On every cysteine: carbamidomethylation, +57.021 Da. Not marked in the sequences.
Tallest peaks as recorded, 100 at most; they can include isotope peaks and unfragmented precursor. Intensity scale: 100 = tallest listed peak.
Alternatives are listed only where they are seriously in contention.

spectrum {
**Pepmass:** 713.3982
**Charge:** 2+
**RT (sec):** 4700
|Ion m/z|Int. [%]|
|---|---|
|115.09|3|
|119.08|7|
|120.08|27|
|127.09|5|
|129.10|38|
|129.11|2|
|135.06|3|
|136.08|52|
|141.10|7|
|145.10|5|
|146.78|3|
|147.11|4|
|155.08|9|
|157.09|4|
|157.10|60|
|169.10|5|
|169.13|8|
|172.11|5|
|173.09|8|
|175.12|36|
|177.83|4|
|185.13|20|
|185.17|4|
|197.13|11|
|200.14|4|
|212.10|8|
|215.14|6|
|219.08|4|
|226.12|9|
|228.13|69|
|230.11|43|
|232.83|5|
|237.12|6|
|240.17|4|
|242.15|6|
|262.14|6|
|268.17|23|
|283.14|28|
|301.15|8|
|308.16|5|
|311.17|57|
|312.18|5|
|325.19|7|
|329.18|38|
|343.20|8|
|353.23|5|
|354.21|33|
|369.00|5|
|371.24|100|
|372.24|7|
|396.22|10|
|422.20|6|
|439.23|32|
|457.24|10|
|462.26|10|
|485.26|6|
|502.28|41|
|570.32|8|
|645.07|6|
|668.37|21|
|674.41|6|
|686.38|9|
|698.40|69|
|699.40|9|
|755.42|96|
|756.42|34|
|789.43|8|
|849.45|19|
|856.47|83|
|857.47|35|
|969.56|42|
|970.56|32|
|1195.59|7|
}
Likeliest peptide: [Carbamyl]-LATQLTGPVMPVR [0.90]
Modifications: carbamylation on the N-terminus | Molecular formula: C62H108N18O18S | Calculated monoisotopic mass: 1424.7810 Da | Matched intensity: 78% | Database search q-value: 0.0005
Peak labels: int GP-28 (127.09), a1 (129.10), int AT-28 (145.10), int GP (155.08), b1 (157.10), int PV-28 (169.13), int AT (173.09), y1 (175.12), int PV (197.13), a2 (200.14), int TQ-18 (212.10), int LT (215.14), b2 (228.13), int TQ (230.11), int QL (242.15), int ATQ-18 (283.14), int ATQ (301.15), b3-18 (311.17), b3-18 iso1 (312.18), int TQL-18 (325.19), b3 (329.18), int TQL (343.20), y3-18 (353.23), y3-17 (354.21), y3 (371.24), y3 iso1 (372.24), b4-18 (439.23), b4 (457.24), y4-17 (485.26), y4 (502.28), b5 (570.32), y6 (698.40), y6 iso1 (699.40), y7 (755.42), y7 iso1 (756.42), y8 (856.47), y8 iso1 (857.47), y9 (969.56), y9 iso1 (970.56)

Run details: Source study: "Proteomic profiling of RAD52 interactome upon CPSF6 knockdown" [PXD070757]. Organism: Homo sapiens. The study maps proteins that co-purify with FLAG-tagged RAD52 in HEK293T cells and asks how the interactome changes when CPSF6 is depleted by shRNA. RAD52-FLAG pulldowns from CPSF6-knockdown and control-shRNA cells are compared, with an empty-vector FLAG pulldown as background control. Experimental condition: strain: HEK293T; material: cells; genotype: control shRNA; treatment: RAD52-FLAG bait; extract: anti-FLAG immunoprecipitation. Peptides were generated by digestion with trypsin. Run on Q Exactive, fragmented with HCD.